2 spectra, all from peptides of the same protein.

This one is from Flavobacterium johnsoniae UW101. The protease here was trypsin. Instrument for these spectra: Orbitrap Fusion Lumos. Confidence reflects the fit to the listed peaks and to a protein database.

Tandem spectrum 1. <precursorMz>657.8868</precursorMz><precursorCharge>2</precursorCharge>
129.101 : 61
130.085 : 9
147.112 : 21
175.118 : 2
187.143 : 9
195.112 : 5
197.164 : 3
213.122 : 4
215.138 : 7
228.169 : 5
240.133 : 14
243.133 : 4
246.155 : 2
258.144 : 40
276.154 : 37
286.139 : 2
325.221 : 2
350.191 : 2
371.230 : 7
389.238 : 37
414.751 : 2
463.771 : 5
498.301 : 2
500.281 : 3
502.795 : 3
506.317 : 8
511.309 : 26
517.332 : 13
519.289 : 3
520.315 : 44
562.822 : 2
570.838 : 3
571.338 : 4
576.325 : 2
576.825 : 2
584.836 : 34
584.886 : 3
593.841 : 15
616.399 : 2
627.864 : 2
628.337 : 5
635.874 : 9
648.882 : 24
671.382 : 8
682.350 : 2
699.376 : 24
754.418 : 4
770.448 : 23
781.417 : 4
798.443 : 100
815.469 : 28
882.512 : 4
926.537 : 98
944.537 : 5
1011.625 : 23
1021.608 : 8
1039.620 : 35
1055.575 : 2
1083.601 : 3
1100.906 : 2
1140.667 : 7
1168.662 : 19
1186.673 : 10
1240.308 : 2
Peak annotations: 147.112 y1 | 276.154 y2 | 389.238 y3 | 517.332 y4 | 616.399 y5 | 944.537 y8 | 215.138 b2 | 500.281 b4 | 628.337 b5 | 699.376 b6 | 350.191 b6 2+ | 798.443 b7 | 926.537 b8 | 463.771 b8 2+ | 1039.620 b9 | 520.315 b9 2+ | 1168.662 b10 | 584.836 b10 2+ | 129.101 y1-H2O | 130.085 y1-NH3 | 258.144 y2-H2O | 371.230 y3-H2O | 1083.601 y9-NH3 | 682.350 b6-NH3 | 781.417 b7-NH3 | 1021.608 b9-H2O | 511.309 b9-H2O 2+ | 576.325 b10-NH3 2+ | 187.143 a2 | 671.382 a6 | 770.448 a7 | 1011.625 a9 | 1140.667 a10 | 648.882 precursor-H2O 2+ | 228.169 internal VK | 243.133 internal IE | 576.825 b10-NH3 2+ isotope
Peptide matches:
#1 TLREQAVKIEK (prob. 99%)

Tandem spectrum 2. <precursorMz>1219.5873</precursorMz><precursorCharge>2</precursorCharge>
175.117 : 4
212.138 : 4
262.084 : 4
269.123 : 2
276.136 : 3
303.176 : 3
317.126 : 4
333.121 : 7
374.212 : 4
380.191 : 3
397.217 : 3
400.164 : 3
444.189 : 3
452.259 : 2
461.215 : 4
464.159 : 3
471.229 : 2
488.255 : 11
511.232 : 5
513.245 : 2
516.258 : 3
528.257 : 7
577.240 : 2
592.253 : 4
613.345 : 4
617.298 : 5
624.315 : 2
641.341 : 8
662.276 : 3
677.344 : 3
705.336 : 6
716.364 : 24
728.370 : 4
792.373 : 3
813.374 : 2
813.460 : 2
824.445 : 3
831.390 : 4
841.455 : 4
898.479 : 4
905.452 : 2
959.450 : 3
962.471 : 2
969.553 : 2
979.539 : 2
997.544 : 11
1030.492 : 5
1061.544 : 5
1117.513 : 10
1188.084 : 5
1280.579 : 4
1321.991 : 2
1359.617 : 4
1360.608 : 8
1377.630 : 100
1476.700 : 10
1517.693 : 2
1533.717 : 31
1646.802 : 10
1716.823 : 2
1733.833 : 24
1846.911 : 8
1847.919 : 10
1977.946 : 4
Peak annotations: 175.117 y1 | 303.176 y2 | 374.212 y3 | 488.255 y4 | 617.298 y5 | 716.364 y6 | 831.390 y7 | 959.450 y8 | 1030.492 y9 | 1117.513 y10 | 1280.579 y11 | 1377.630 y12 | 1476.700 y13 | 1533.717 y14 | 1646.802 y15 | 1733.833 y16 | 1846.911 y17 | 1977.946 y18 | 276.136 b2 | 461.215 b4 | 592.253 b5 | 705.336 b6 | 792.373 b7 | 905.452 b8 | 962.471 b9 | 1061.544 b10 | 471.229 y4-NH3 | 813.374 y7-H2O | 1359.617 y12-H2O | 1360.608 y12-NH3 | 212.138 b2-CH4SO | 397.217 b4-CH4SO | 444.189 b4-NH3 | 528.257 b5-CH4SO | 641.341 b6-CH4SO | 728.370 b7-CH4SO | 841.455 b8-CH4SO | 898.479 b9-CH4SO | 997.544 b10-CH4SO | 677.344 a6 | 262.084 internal M(ox)N | 317.126 internal NAM | 333.121 internal M(ox)NA | 464.159 internal M(ox)NAM | 662.276 internal PYSAQD | 1847.919 y17 isotope
Peptide matches:
#1 KM(ox)NAMISLGVPYSAQDVENAQR (prob. 99%)

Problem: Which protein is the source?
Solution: cytochrome-c oxidase (Fjoh_2537, A5FGW0).

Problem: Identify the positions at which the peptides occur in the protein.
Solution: KMNAMISLGVPYSAQDVENAQR (641-662), TLREQAVKIEK (663-673).

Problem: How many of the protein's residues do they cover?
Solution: The sequence coverage is 33 of 727 residues, equal to 5%.